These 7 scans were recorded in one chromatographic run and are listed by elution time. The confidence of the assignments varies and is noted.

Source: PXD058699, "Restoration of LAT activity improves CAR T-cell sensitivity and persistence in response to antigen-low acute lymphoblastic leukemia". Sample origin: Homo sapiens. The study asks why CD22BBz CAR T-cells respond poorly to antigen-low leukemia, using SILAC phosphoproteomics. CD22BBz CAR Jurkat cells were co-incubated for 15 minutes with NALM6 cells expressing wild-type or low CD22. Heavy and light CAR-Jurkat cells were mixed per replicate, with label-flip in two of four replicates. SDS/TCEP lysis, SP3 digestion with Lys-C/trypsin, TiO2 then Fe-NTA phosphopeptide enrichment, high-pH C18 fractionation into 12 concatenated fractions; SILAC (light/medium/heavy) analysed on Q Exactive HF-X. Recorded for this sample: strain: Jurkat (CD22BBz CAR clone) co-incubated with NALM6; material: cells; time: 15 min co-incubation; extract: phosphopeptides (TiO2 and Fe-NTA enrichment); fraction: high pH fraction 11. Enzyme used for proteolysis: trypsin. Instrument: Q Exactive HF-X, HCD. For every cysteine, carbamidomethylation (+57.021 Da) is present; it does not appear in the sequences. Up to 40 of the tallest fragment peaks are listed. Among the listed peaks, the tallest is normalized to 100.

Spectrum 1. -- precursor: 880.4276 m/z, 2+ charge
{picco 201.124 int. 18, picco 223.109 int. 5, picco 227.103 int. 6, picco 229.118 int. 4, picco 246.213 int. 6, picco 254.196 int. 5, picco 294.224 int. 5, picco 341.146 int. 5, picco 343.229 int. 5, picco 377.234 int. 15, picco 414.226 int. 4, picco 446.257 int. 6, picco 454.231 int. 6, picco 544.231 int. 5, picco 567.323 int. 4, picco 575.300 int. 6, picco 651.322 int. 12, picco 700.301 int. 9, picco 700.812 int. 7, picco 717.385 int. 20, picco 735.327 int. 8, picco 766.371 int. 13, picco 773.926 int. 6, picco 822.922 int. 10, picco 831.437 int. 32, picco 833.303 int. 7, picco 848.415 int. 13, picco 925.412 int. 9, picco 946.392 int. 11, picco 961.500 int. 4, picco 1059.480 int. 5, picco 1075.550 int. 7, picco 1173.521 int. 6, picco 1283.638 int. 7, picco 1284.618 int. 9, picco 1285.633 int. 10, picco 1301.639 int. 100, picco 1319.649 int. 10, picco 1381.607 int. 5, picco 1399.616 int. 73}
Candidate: DLK(+4.03)PENILCES(+79.97)PEK(+4.03)
Confidence: 0.99
Calculated monoisotopic mass: 1758.8351 Da; Error: +3.2 ppm; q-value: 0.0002; Source protein: MAP kinase-interacting serine/threonine-protein kinase 1 (MKNK1, Q9BUB5); Observed mass: 1758.841 Da
What each peak is:
{picco 201.124 int. 18 a2, picco 223.109 int. 5 none, picco 227.103 int. 6 internal-PE, picco 229.118 int. 4 b2, picco 246.213 int. 6 internal-LK(+4.03), picco 254.196 int. 5 none, picco 294.224 int. 5 none, picco 341.146 int. 5 internal-PEN, picco 343.229 int. 5 b3-H2O, picco 377.234 int. 15 y3, picco 414.226 int. 4 none, picco 446.257 int. 6 y4-H3PO4, picco 454.231 int. 6 internal-PENI, picco 544.231 int. 5 y4, picco 567.323 int. 4 none, picco 575.300 int. 6 y5-H3PO4, picco 651.322 int. 12 y11-H3PO4++, picco 700.301 int. 9 y11++, picco 700.812 int. 7 none, picco 717.385 int. 20 y12-H3PO4++, picco 735.327 int. 8 y6-H3PO4, picco 766.371 int. 13 y12++, picco 773.926 int. 6 y13-H3PO4++, picco 822.922 int. 10 y13++, picco 831.437 int. 32 precursor-H3PO4++, picco 833.303 int. 7 y6, picco 848.415 int. 13 y7-H3PO4, picco 925.412 int. 9 none, picco 946.392 int. 11 y7, picco 961.500 int. 4 y8-H3PO4, picco 1059.480 int. 5 y8, picco 1075.550 int. 7 y9-H3PO4, picco 1173.521 int. 6 y9, picco 1283.638 int. 7 none, picco 1284.618 int. 9 none, picco 1285.633 int. 10 b11-H3PO4, picco 1301.639 int. 100 y11-H3PO4, picco 1319.649 int. 10 none, picco 1381.607 int. 5 y11-H2O, picco 1399.616 int. 73 y11}

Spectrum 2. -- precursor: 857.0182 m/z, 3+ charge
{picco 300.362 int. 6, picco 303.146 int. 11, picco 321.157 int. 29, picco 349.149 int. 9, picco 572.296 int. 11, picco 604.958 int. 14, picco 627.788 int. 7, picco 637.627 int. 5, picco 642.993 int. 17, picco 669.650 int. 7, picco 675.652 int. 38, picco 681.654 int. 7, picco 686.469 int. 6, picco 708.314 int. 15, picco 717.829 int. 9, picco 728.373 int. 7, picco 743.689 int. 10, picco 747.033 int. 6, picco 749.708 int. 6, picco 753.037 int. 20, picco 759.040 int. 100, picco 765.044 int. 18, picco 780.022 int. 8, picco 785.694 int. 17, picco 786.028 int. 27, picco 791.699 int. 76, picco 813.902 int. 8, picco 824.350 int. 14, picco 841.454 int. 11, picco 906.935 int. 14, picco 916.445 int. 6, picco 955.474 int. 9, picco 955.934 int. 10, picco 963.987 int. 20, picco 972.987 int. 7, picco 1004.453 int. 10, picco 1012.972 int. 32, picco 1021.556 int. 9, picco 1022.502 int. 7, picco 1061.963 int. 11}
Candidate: GSGFPDGEGS(+79.97)S(+79.97)RRPT(+79.97)LTTFFGR
Confidence: 0.45
Observed mass: 2568.033 Da
What each peak is:
{picco 300.362 int. 6 none, picco 303.146 int. 11 none, picco 321.157 int. 29 a4, picco 349.149 int. 9 b4, picco 572.296 int. 11 none, picco 604.958 int. 14 none, picco 627.788 int. 7 none, picco 637.627 int. 5 none, picco 642.993 int. 17 none, picco 669.650 int. 7 none, picco 675.652 int. 38 none, picco 681.654 int. 7 none, picco 686.469 int. 6 none, picco 708.314 int. 15 none, picco 717.829 int. 9 none, picco 728.373 int. 7 y6, picco 743.689 int. 10 none, picco 747.033 int. 6 none, picco 749.708 int. 6 none, picco 753.037 int. 20 none, picco 759.040 int. 100 none, picco 765.044 int. 18 none, picco 780.022 int. 8 none, picco 785.694 int. 17 none, picco 786.028 int. 27 none, picco 791.699 int. 76 none, picco 813.902 int. 8 none, picco 824.350 int. 14 precursor-H3PO4+++, picco 841.454 int. 11 y7, picco 906.935 int. 14 none, picco 916.445 int. 6 none, picco 955.474 int. 9 none, picco 955.934 int. 10 y16-H3PO4++, picco 963.987 int. 20 none, picco 972.987 int. 7 none, picco 1004.453 int. 10 y8-H2O, picco 1012.972 int. 32 none, picco 1021.556 int. 9 y9-H3PO4, picco 1022.502 int. 7 none, picco 1061.963 int. 11 y18-H3PO4++}

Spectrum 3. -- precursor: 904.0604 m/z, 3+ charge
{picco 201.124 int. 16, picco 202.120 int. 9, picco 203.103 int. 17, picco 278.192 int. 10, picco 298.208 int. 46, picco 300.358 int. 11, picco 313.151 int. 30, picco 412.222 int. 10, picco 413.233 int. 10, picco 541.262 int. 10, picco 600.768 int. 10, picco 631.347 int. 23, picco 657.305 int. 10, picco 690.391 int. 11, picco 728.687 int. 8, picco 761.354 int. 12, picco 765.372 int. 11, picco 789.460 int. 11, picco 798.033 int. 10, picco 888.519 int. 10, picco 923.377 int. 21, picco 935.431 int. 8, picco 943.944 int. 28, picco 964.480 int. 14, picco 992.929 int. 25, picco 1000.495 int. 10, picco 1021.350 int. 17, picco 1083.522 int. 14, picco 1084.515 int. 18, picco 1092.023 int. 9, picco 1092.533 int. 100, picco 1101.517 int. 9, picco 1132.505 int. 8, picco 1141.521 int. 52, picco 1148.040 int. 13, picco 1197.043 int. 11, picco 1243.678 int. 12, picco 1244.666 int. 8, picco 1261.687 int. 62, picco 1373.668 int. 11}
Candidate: TTQPSINES(+79.97)ES(+79.97)DPFEVVR(+6.02)DDFK(+4.03)
Confidence: 0.75
Lower-ranked matches: TTQPS(+79.97)INES(+79.97)ESDPFEVVR(+6.02)DDFK(+4.03) - 0.05; TTQPS(+79.97)INESES(+79.97)DPFEVVR(+6.02)DDFK(+4.03) - 0.05
The doubt is over which residue is modified.
Source protein: Nucleolar protein 8 (NOL8, Q76FK4); Observed mass: 2709.159 Da
What each peak is, assuming the first:
{picco 201.124 int. 16 internal-SI, picco 202.120 int. 9 none, picco 203.103 int. 17 b2, picco 278.192 int. 10 none, picco 298.208 int. 46 y2, picco 300.358 int. 11 none, picco 313.151 int. 30 b3-H2O, picco 412.222 int. 10 internal-PSIN, picco 413.233 int. 10 y3, picco 541.262 int. 10 internal-PSINE, picco 600.768 int. 10 none, picco 631.347 int. 23 y10++, picco 657.305 int. 10 none, picco 690.391 int. 11 y5, picco 728.687 int. 8 none, picco 761.354 int. 12 none, picco 765.372 int. 11 none, picco 789.460 int. 11 y6, picco 798.033 int. 10 none, picco 888.519 int. 10 y7, picco 923.377 int. 21 none, picco 935.431 int. 8 none, picco 943.944 int. 28 none, picco 964.480 int. 14 none, picco 992.929 int. 25 y16-H3PO4++, picco 1000.495 int. 10 none, picco 1021.350 int. 17 none, picco 1083.522 int. 14 none, picco 1084.515 int. 18 none, picco 1092.023 int. 9 none, picco 1092.533 int. 100 none, picco 1101.517 int. 9 none, picco 1132.505 int. 8 none, picco 1141.521 int. 52 y19-H3PO4++, picco 1148.040 int. 13 none, picco 1197.043 int. 11 none, picco 1243.678 int. 12 y10-H2O, picco 1244.666 int. 8 y10-NH3, picco 1261.687 int. 62 y10, picco 1373.668 int. 11 none}

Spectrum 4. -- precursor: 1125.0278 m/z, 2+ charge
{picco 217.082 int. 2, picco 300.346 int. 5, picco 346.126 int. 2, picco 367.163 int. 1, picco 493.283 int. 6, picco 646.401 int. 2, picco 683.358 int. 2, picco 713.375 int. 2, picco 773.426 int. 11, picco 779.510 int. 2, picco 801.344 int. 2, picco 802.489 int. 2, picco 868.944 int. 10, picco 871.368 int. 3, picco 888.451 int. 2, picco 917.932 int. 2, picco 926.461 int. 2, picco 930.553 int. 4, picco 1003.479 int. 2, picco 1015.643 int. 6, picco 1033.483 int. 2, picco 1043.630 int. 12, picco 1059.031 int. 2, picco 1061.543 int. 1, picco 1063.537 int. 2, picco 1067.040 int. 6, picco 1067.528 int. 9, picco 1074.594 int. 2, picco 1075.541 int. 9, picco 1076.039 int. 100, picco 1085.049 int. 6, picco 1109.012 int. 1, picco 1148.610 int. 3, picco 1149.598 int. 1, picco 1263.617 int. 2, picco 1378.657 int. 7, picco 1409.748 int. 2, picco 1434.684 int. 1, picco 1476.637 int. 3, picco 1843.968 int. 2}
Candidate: IWDANGS(+79.97)R(+6.02)DFLDSLGFSTR(+6.02)
Confidence: 0.90
Calculated monoisotopic mass: 2248.0353 Da; Error: +2.6 ppm; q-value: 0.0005; Source protein: Thymidylate synthase (TYMS, P04818); Observed mass: 2248.041 Da
What each peak is:
{picco 217.082 int. 2 none, picco 300.346 int. 5 none, picco 346.126 int. 2 none, picco 367.163 int. 1 none, picco 493.283 int. 6 none, picco 646.401 int. 2 none, picco 683.358 int. 2 none, picco 713.375 int. 2 y12++, picco 773.426 int. 11 y7, picco 779.510 int. 2 none, picco 801.344 int. 2 none, picco 802.489 int. 2 none, picco 868.944 int. 10 y16-H3PO4++, picco 871.368 int. 3 none, picco 888.451 int. 2 y8, picco 917.932 int. 2 y16++, picco 926.461 int. 2 y17-H3PO4++, picco 930.553 int. 4 none, picco 1003.479 int. 2 b9-H3PO4, picco 1015.643 int. 6 none, picco 1033.483 int. 2 none, picco 1043.630 int. 12 none, picco 1059.031 int. 2 none, picco 1061.543 int. 1 none, picco 1063.537 int. 2 none, picco 1067.040 int. 6 none, picco 1067.528 int. 9 none, picco 1074.594 int. 2 none, picco 1075.541 int. 9 none, picco 1076.039 int. 100 precursor-H3PO4++, picco 1085.049 int. 6 none, picco 1109.012 int. 1 none, picco 1148.610 int. 3 y10, picco 1149.598 int. 1 none, picco 1263.617 int. 2 y11, picco 1378.657 int. 7 b12-H3PO4, picco 1409.748 int. 2 none, picco 1434.684 int. 1 none, picco 1476.637 int. 3 b12, picco 1843.968 int. 2 none}

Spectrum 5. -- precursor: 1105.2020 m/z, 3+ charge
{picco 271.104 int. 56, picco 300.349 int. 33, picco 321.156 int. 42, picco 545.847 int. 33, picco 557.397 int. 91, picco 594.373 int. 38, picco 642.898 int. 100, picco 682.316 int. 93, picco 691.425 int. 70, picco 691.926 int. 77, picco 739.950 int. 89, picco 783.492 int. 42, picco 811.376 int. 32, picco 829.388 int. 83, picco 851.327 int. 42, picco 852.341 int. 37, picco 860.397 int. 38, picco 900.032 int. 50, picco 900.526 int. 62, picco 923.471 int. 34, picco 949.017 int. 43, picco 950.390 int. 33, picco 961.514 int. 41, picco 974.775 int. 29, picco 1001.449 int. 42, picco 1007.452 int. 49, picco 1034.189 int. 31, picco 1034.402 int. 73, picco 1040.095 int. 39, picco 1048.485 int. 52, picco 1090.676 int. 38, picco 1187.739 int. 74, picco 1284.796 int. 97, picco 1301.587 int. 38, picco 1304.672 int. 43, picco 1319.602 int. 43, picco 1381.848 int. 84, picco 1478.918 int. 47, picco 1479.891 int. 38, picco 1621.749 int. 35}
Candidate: YPLCSADAAVS(+79.97)TTPPGS(+79.97)PPPPPPLPEPPVLK(+4.03)
Confidence: 0.40
Lower-ranked matches: YPLCSADAAVSTT(+79.97)PPGS(+79.97)PPPPPPLPEPPVLK(+4.03) - 0.25; YPLCSADAAVST(+79.97)TPPGS(+79.97)PPPPPPLPEPPVLK(+4.03) - 0.15; YPLCS(+79.97)ADAAVSTTPPGS(+79.97)PPPPPPLPEPPVLK(+4.03) - 0.10
The doubt is over which residue is modified.
Source protein: Death-inducer obliterator 1 (DIDO1, Q9BTC0); Observed mass: 3312.584 Da
What each peak is, assuming the first:
{picco 271.104 int. 56 none, picco 300.349 int. 33 none, picco 321.156 int. 42 none, picco 545.847 int. 33 y10++, picco 557.397 int. 91 y5, picco 594.373 int. 38 y11++, picco 642.898 int. 100 y12++, picco 682.316 int. 93 none, picco 691.425 int. 70 y13++, picco 691.926 int. 77 y13++ iso1, picco 739.950 int. 89 y14++, picco 783.492 int. 42 y7, picco 811.376 int. 32 none, picco 829.388 int. 83 none, picco 851.327 int. 42 none, picco 852.341 int. 37 none, picco 860.397 int. 38 none, picco 900.032 int. 50 y18-H3PO4++, picco 900.526 int. 62 y18-H3PO4++ iso1, picco 923.471 int. 34 none, picco 949.017 int. 43 y18++, picco 950.390 int. 33 none, picco 961.514 int. 41 none, picco 974.775 int. 29 none, picco 1001.449 int. 42 none, picco 1007.452 int. 49 none, picco 1034.189 int. 31 none, picco 1034.402 int. 73 none, picco 1040.095 int. 39 none, picco 1048.485 int. 52 b10, picco 1090.676 int. 38 y10, picco 1187.739 int. 74 y11, picco 1284.796 int. 97 y12, picco 1301.587 int. 38 none, picco 1304.672 int. 43 none, picco 1319.602 int. 43 b13-H3PO4, picco 1381.848 int. 84 y13, picco 1478.918 int. 47 y14, picco 1479.891 int. 38 none, picco 1621.749 int. 35 none}

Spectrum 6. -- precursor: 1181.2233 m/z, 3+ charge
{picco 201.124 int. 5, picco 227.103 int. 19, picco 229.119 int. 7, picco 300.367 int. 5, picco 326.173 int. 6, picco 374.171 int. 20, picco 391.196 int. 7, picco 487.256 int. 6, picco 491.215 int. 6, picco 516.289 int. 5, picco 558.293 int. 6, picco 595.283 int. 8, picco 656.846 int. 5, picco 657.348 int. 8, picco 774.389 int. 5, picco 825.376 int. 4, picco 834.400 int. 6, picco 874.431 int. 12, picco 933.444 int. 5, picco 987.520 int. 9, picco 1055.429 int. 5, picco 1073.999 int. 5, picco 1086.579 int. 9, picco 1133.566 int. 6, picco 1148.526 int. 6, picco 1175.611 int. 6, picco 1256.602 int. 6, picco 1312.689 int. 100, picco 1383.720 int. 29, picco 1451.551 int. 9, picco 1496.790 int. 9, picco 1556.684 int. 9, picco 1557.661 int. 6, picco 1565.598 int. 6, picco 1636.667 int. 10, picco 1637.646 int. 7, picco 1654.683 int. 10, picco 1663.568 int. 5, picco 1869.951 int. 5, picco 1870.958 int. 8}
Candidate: EGIGFGDR(+6.02)TSTFCGT(+79.97)PEFLAPEVLTQEAYTR(+6.02)
Confidence: 0.35
Lower-ranked matches: EGIGFGDR(+6.02)TS(+79.97)TFCGTPEFLAPEVLTQEAYTR(+6.02) - 0.30; EGIGFGDR(+6.02)TST(+79.97)FCGTPEFLAPEVLTQEAYTR(+6.02) - 0.15; EGIGFGDR(+6.02)T(+79.97)STFCGTPEFLAPEVLTQEAYTR(+6.02) - 0.10
The doubt is over which residue is modified.
Source protein: Serine/threonine-protein kinase N3 (PKN3, Q6P5Z2); Observed mass: 3540.648 Da
What each peak is, assuming the first:
{picco 201.124 int. 5 internal-EV-CO, picco 227.103 int. 19 internal-PE, picco 229.119 int. 7 internal-EV, picco 300.367 int. 5 none, picco 326.173 int. 6 internal-PEV, picco 374.171 int. 20 internal-PEF, picco 391.196 int. 7 none, picco 487.256 int. 6 internal-PEFL, picco 491.215 int. 6 none, picco 516.289 int. 5 y4, picco 558.293 int. 6 internal-PEFLA, picco 595.283 int. 8 none, picco 656.846 int. 5 y11++, picco 657.348 int. 8 y11++ iso1, picco 774.389 int. 5 none, picco 825.376 int. 4 none, picco 834.400 int. 6 none, picco 874.431 int. 12 y7, picco 933.444 int. 5 none, picco 987.520 int. 9 y8, picco 1055.429 int. 5 none, picco 1073.999 int. 5 none, picco 1086.579 int. 9 y9, picco 1133.566 int. 6 none, picco 1148.526 int. 6 none, picco 1175.611 int. 6 none, picco 1256.602 int. 6 b12-H2O, picco 1312.689 int. 100 y11, picco 1383.720 int. 29 y12, picco 1451.551 int. 9 none, picco 1496.790 int. 9 y13, picco 1556.684 int. 9 none, picco 1557.661 int. 6 none, picco 1565.598 int. 6 none, picco 1636.667 int. 10 none, picco 1637.646 int. 7 none, picco 1654.683 int. 10 b15-H2O, picco 1663.568 int. 5 none, picco 1869.951 int. 5 y16, picco 1870.958 int. 8 y16 iso1}

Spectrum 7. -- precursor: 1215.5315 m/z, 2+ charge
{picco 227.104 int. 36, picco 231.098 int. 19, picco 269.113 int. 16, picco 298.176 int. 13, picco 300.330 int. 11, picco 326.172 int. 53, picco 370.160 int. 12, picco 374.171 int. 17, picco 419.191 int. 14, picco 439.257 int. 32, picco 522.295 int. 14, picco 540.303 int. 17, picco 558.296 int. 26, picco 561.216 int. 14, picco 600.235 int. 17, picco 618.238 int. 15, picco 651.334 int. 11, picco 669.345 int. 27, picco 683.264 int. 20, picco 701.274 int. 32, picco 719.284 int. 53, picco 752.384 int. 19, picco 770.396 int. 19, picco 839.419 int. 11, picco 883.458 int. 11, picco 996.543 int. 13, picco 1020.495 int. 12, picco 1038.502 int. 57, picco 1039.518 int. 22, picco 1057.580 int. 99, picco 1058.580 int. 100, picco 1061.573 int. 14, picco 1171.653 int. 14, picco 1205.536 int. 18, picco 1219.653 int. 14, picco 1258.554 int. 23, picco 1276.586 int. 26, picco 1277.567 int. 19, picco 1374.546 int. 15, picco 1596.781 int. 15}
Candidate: TSTFCGT(+79.97)PEFLAPEVLTETSY
Confidence: 0.50
Observed mass: 2429.048 Da
What each peak is:
{picco 227.104 int. 36 none, picco 231.098 int. 19 none, picco 269.113 int. 16 y2, picco 298.176 int. 13 none, picco 300.330 int. 11 none, picco 326.172 int. 53 none, picco 370.160 int. 12 y3, picco 374.171 int. 17 none, picco 419.191 int. 14 b4-H2O, picco 439.257 int. 32 none, picco 522.295 int. 14 none, picco 540.303 int. 17 none, picco 558.296 int. 26 none, picco 561.216 int. 14 none, picco 600.235 int. 17 none, picco 618.238 int. 15 none, picco 651.334 int. 11 none, picco 669.345 int. 27 none, picco 683.264 int. 20 none, picco 701.274 int. 32 none, picco 719.284 int. 53 none, picco 752.384 int. 19 none, picco 770.396 int. 19 none, picco 839.419 int. 11 none, picco 883.458 int. 11 none, picco 996.543 int. 13 none, picco 1020.495 int. 12 y9-H2O, picco 1038.502 int. 57 y9, picco 1039.518 int. 22 none, picco 1057.580 int. 99 none, picco 1058.580 int. 100 none, picco 1061.573 int. 14 none, picco 1171.653 int. 14 none, picco 1205.536 int. 18 none, picco 1219.653 int. 14 none, picco 1258.554 int. 23 none, picco 1276.586 int. 26 none, picco 1277.567 int. 19 none, picco 1374.546 int. 15 b12-H2O, picco 1596.781 int. 15 none}